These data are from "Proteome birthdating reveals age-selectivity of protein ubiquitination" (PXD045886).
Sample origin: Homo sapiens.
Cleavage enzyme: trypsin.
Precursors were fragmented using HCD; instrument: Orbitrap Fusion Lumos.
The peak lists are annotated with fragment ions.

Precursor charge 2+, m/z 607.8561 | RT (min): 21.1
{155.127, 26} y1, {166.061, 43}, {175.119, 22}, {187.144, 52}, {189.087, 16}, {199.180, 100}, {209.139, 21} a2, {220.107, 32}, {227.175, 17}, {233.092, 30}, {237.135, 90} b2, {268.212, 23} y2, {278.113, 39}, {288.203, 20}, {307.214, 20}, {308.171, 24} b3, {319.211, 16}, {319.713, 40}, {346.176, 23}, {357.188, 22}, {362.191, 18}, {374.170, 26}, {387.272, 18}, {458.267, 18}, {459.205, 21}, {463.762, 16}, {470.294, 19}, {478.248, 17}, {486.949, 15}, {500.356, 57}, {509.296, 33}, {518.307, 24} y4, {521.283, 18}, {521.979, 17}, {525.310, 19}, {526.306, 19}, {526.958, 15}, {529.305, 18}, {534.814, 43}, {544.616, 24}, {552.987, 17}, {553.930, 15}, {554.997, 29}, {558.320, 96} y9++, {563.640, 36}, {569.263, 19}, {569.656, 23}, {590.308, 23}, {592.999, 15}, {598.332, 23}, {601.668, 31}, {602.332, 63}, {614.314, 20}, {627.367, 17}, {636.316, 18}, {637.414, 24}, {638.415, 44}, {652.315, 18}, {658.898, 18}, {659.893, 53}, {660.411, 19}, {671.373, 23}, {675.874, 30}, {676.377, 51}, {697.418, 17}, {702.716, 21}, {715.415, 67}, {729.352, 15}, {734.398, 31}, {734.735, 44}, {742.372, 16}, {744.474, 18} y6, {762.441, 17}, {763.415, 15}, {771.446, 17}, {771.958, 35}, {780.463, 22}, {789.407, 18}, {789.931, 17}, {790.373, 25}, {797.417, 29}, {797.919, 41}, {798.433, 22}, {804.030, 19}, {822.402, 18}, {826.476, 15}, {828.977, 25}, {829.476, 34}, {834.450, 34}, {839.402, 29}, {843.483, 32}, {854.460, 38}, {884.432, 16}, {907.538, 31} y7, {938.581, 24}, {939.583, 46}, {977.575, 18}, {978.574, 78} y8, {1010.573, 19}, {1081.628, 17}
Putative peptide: VHAYIISYLK[+8.0142]
Chance of being right: 0.99
Close rivals: none
Modifications: a heavy SILAC label on K10
Theoretical neutral mass: 1213.6950 Da
Error: +2.1 ppm
Explained intensity: 15%
Bond coverage: 7 of 9
Order taken from the database: S7-Y8